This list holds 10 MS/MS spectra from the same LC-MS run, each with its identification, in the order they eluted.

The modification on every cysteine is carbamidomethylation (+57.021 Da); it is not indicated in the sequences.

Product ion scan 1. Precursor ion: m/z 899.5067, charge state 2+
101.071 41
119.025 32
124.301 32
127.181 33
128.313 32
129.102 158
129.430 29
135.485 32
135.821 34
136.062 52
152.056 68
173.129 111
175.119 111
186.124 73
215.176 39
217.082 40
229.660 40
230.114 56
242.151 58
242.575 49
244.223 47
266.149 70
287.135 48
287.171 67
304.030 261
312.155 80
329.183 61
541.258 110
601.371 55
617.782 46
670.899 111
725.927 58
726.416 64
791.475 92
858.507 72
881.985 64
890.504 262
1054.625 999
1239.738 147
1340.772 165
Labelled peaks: 101.071: Imm-Q, 175.119: y1, 186.124: int. GK, 217.082: b2, 230.114: int. QT, 242.151: int. LQ, 287.135: y2-NH3, 287.171: int. TGK, 312.155: b3-H2O, 329.183: int. SLQ, 541.258: b5-H2O, 601.371: y5, 670.899: y12^2, 725.927: y13-H2O^2, 726.416: y13-NH3^2, 791.475: y14^2, 858.507: y7, 890.504: parent-H2O^2, 1054.625: y9, 1239.738: y11, 1340.772: y12
Peptide: ESLQTGKPVKEIALER
Match confidence: fairly high, 90%
Could also be: nothing close
Theoretical neutral mass: 1796.9996 Da; Bonds covered: 7 of 15; Organism: Helicobacter cinaedi

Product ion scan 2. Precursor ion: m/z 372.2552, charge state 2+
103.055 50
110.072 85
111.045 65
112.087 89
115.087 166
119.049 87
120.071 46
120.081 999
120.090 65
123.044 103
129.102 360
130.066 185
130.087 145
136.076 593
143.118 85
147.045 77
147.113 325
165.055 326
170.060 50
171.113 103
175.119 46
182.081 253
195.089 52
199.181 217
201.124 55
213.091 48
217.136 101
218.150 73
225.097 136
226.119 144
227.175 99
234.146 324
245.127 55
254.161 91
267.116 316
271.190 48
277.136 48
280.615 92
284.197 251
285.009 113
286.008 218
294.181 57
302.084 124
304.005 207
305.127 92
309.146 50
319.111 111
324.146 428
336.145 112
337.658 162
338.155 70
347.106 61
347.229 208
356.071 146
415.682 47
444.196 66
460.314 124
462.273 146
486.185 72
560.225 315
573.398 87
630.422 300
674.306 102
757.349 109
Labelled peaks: 129.102: y1-H2O, 130.087: y1-NH3, 143.118: a2, 147.113: y1, 171.113: b2, 234.146: y2, 284.197: b3, 347.229: y3, 460.314: y4, 573.398: y5, 630.422: y6
Peptide: LGLIISK
Match confidence: high, 99%
Could also be: nothing close
Theoretical neutral mass: 742.4953 Da; Bonds covered: 6 of 6; Organism: Helicobacter cinaedi

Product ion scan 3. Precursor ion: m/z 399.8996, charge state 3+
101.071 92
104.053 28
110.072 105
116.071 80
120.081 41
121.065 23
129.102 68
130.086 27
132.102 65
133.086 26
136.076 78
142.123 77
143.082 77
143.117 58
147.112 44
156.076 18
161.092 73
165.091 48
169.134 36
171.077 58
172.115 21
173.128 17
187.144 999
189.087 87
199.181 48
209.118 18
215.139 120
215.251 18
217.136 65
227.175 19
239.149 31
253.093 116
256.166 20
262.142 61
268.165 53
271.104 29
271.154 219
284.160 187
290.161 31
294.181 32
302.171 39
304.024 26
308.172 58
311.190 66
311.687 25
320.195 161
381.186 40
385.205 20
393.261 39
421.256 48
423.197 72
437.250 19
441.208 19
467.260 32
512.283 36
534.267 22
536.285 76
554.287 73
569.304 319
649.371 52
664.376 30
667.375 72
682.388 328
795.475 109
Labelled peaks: 110.072: Imm-H, 129.102: y1-H2O, 130.086: y1-NH3, 147.112: y1, 161.092: int. ST-CO, 171.077: int. ST-H2O, 187.144: a2, 189.087: int. ST, 199.181: int. IL-CO, 215.139: b2, 227.175: int. IL, 253.093: int. HD, 262.142: y2, 284.160: b3-H2O, 302.171: b3, 308.172: int. GLH, 381.186: y3-H2O, 385.205: b4-H2O, 421.256: int. LGLH, 423.197: int. GLHD, 512.283: y4, 569.304: y5, 664.376: y6-H2O, 682.388: y6, 795.475: y7
Peptide: TISTILGLHDK
Match confidence: high, 99%
Could also be: nothing close
Theoretical neutral mass: 1196.6765 Da; Bonds covered: 8 of 10; Organism: Helicobacter cinaedi

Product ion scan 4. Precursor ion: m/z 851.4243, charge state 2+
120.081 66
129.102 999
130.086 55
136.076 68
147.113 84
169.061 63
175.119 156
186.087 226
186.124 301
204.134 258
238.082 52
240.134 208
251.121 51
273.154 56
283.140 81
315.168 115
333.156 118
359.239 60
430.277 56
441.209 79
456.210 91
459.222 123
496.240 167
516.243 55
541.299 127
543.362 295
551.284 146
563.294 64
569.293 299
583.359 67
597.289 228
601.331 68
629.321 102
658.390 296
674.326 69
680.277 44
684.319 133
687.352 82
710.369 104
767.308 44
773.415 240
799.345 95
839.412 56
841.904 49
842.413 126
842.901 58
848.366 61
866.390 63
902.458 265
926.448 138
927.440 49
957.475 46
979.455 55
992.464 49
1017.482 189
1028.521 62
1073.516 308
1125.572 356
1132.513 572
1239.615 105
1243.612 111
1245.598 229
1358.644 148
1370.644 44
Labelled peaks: 120.081: Imm-F, 129.102: y1-H2O, 130.086: y1-NH3, 136.076: Imm-Y, 147.113: y1, 186.124: y2-H2O, 204.134: y2, 273.154: int. SGK, 315.168: y3-H2O, 441.209: b5-H2O, 459.222: b5, 496.240: y4, 516.243: b6, 597.289: y5, 601.331: a7, 629.321: b7, 710.369: y6, 839.412: y7, 842.413: parent-H2O^2, 842.901: parent-NH3^2, 926.448: y8, 992.464: b10, 1073.516: y9, 1243.612: y11, 1358.644: y12
Peptide: ASGKDGIFSEITYEGK
Match confidence: high, 99%
Could also be: nothing close
Theoretical neutral mass: 1700.8257 Da; Bonds covered: 11 of 15; Organism: Helicobacter cinaedi

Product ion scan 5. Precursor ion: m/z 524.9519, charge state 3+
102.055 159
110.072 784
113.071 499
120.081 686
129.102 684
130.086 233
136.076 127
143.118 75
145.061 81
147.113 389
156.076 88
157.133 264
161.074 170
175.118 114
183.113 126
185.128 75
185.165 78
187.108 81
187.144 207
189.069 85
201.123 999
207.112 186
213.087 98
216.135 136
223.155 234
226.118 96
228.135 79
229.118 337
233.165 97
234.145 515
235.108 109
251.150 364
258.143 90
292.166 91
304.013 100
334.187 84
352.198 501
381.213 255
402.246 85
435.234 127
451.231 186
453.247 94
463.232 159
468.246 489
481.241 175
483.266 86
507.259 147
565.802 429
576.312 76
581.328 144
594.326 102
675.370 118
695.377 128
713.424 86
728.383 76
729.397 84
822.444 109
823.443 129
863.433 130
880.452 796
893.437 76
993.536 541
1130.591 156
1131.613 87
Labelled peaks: 102.055: Imm-E, 110.072: Imm-H, 120.081: Imm-F, 129.102: y1-H2O, 130.086: y1-NH3, 147.113: y1, 201.123: a2, 207.112: int. SF-CO, 216.135: y2-H2O, 223.155: int. LH-CO, 228.135: int. NL, 229.118: b2, 234.145: y2, 235.108: int. SF, 251.150: int. LH, 334.187: int. TLH-H2O, 352.198: int. TLH, 381.213: y3, 468.246: y4, 481.241: int. ETLH, 565.802: y10^2, 581.328: y5, 695.377: y6, 728.383: y13-H2O^2, 863.433: y8-NH3, 880.452: y8, 993.536: y9, 1130.591: y10
Peptide: VETLHLGQNLSFSK
Match confidence: high, 99%
Could also be: nothing close
Theoretical neutral mass: 1571.8308 Da; Bonds covered: 10 of 13; Organism: Helicobacter cinaedi

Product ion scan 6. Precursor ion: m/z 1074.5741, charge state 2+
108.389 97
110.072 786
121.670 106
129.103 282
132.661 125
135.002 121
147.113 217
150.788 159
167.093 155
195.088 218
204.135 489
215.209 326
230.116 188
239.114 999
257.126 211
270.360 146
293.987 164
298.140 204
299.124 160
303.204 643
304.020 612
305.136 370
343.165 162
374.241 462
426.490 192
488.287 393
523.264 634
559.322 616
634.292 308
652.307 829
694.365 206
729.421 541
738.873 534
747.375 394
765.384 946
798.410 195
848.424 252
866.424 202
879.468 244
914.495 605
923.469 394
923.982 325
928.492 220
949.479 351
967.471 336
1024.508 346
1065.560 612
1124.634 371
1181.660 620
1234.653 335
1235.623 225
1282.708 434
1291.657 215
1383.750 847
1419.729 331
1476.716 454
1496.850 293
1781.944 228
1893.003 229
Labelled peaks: 110.072: Imm-H, 129.103: y1-H2O, 147.113: y1, 204.135: y2, 239.114: b2, 257.126: int. ANA, 303.204: y3, 374.241: y4, 488.287: y5, 523.264: b5, 559.322: y6, 634.292: b6-H2O, 652.307: b6, 729.421: y8, 738.873: b15^2, 747.375: b7-H2O, 765.384: b7, 848.424: b8-H2O, 866.424: b8, 914.495: y10, 923.469: b19^2, 949.479: b9-H2O, 967.471: b9, 1024.508: b10, 1065.560: parent-H2O^2, 1124.634: y12, 1181.660: y13, 1234.653: b12, 1282.708: y14, 1291.657: b13, 1383.750: y15, 1419.729: b14, 1476.716: b15, 1496.850: y16, 1781.944: y19, 1893.003: y20-NH3
Peptide: HTQGVEITTGPLGQGIANAVGK
Match confidence: high, 99%
Could also be: nothing close
Theoretical neutral mass: 2147.1335 Da; Bonds covered: 18 of 21; Organism: Helicobacter cinaedi

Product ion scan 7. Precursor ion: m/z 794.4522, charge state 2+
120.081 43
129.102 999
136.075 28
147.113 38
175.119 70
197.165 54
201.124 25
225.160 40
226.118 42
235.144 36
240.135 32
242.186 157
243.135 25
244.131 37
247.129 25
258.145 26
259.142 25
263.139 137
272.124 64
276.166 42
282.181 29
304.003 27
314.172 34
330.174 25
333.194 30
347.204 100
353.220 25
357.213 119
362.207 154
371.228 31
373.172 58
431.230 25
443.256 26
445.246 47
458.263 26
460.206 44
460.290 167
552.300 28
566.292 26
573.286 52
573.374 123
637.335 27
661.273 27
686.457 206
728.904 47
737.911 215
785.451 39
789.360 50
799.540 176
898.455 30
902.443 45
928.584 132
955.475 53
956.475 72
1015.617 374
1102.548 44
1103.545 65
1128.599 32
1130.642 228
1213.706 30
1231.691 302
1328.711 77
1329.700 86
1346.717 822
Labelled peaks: 175.119: y1, 225.160: b2-NH3, 242.186: b2, 243.135: int. EI, 244.131: int. KD, 259.142: y2-NH3, 276.166: y2, 330.174: y3-NH3, 347.204: y3, 357.213: b3, 458.263: b4, 460.206: int. KDTD, 460.290: y4, 573.286: b5, 573.374: y5, 686.457: y6, 728.904: y13-H2O^2, 737.911: y13^2, 785.451: parent-H2O^2, 789.360: b7, 799.540: y7, 902.443: b8, 928.584: y8, 1015.617: y9, 1130.642: y10, 1231.691: y11, 1328.711: y12-H2O, 1329.700: y12-NH3, 1346.717: y12
Peptide: LKDTDSEILILATR
Match confidence: high, 99%
Could also be: nothing close
Theoretical neutral mass: 1586.8879 Da; Bonds covered: 13 of 13; Organism: Helicobacter cinaedi

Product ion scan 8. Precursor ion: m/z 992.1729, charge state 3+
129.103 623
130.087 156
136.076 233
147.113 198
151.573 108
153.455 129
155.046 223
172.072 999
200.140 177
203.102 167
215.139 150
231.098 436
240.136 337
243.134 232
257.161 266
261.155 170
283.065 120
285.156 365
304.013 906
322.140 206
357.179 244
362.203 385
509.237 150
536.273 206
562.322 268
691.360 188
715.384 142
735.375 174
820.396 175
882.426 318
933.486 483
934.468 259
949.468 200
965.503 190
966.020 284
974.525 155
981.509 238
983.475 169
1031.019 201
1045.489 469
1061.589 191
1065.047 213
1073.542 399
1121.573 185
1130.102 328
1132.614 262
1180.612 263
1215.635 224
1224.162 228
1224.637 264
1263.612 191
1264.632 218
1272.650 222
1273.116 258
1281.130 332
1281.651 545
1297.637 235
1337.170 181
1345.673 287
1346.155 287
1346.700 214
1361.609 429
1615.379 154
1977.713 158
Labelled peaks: 129.103: y1-H2O, 130.087: y1-NH3, 147.113: y1, 155.046: b2-NH3, 172.072: b2, 200.140: int. AK, 215.139: int. TL, 243.134: int. IE, 257.161: a3, 261.155: y2, 285.156: b3, 357.179: int. NIE, 362.203: y3, 562.322: y5, 691.360: y6, 820.396: y7, 933.486: y8, 965.503: y17^2, 1045.489: b10, 1061.589: y9, 1065.047: y19-NH3^2, 1073.542: y19^2, 1121.573: y20-NH3^2, 1130.102: y20^2, 1132.614: y10, 1180.612: y21^2, 1215.635: y22-NH3^2, 1272.650: y23-NH3^2, 1337.170: y24-NH3^2, 1345.673: y24^2
Peptide: GNIENSTLSEGQKQNEIAKLEESLTNK
Match confidence: high, 99%
Could also be: nothing close
Theoretical neutral mass: 2973.4891 Da; Bonds covered: 15 of 26

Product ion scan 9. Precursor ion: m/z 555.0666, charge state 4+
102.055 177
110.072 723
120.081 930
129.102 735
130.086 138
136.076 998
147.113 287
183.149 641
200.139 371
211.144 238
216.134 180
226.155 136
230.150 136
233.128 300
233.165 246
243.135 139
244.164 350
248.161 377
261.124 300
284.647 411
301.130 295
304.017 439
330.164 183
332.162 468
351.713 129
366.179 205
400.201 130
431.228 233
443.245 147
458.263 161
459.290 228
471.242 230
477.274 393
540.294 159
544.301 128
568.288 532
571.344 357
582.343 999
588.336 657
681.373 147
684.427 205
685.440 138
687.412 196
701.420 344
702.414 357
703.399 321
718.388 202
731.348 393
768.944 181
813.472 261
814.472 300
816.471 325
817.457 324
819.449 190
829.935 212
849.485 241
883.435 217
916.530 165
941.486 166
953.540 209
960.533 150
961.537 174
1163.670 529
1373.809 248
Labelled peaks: 102.055: Imm-E, 110.072: Imm-H, 129.102: y1-H2O, 130.086: y1-NH3, 136.076: Imm-Y, 147.113: y1, 183.149: a2, 211.144: b2, 230.150: y2-H2O, 248.161: y2, 332.162: int. PYA, 400.201: int. VHY, 431.228: int. PYAV, 471.242: b8^2, 477.274: y8^2, 568.288: int. PYAVH, 582.343: y10^2, 681.373: b6, 687.412: y12^2, 703.399: y6, 718.388: int. PLHLQE, 731.348: int. PYAVHY, 768.944: y13^2, 941.486: b8, 953.540: y8, 1163.670: y10, 1373.809: y12
Peptide: IPYAVHYPIPLHLQEVVTK
Match confidence: high, 99%
Could also be: nothing close
Theoretical neutral mass: 2216.2358 Da; Bonds covered: 9 of 18; Organism: Helicobacter cinaedi

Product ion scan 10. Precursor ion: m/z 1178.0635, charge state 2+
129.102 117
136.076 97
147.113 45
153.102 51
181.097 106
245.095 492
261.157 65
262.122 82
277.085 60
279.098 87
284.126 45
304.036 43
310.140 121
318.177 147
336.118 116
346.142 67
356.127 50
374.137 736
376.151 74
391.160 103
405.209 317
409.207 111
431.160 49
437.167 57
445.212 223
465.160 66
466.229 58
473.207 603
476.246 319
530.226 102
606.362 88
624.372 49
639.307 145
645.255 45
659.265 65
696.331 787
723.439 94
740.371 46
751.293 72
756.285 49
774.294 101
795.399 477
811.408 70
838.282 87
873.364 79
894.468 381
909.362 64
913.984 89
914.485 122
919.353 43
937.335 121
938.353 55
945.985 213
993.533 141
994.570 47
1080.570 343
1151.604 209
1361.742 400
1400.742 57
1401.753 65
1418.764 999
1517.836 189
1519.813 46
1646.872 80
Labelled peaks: 129.102: y1-H2O, 136.076: Imm-Y, 147.113: y1, 245.095: int. PM[Oxidation], 261.157: y2, 277.085: int. M[Oxidation]E, 279.098: b2, 284.126: int. GEP, 318.177: y3, 336.118: b3, 356.127: int. EPM[Oxidation]-H2O, 374.137: int. EPM[Oxidation], 376.151: int. M[Oxidation]EV, 405.209: y4, 431.160: int. GEPM[Oxidation], 437.167: a4, 465.160: b4, 473.207: int. PM[Oxidation]EV, 476.246: y5, 530.226: int. PM[Oxidation]EVG, 639.307: y6, 645.255: b6-CH4SO, 696.331: y7, 774.294: b7-CH4SO, 795.399: y8, 873.364: b8-CH4SO, 894.468: y9, 913.984: y19-CH4SO^2, 914.485: y19-CH4SO^2+i, 919.353: b8-H2O, 945.985: y19^2, 993.533: y10, 1080.570: y11, 1151.604: y12, 1361.742: y14, 1400.742: y15-H2O, 1401.753: y15-H2O+i, 1418.764: y15, 1517.836: y16, 1646.872: y17
Peptide: YDGEPM[Oxidation]EVGPLASVVVGYASGNK
Match confidence: high, 99%
Could also be: nothing close
Theoretical neutral mass: 2354.1100 Da; Bonds covered: 19 of 22; Organism: Helicobacter cinaedi

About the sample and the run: Sample organism: Helicobacter cinaedi CCUG 18818 = ATCC BAA-847. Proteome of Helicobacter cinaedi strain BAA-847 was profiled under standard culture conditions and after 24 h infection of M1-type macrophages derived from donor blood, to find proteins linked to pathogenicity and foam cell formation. Recorded for this sample: strain: ATCC BAA-847. Digestion protease: trypsin. Recorded on Q Exactive HF.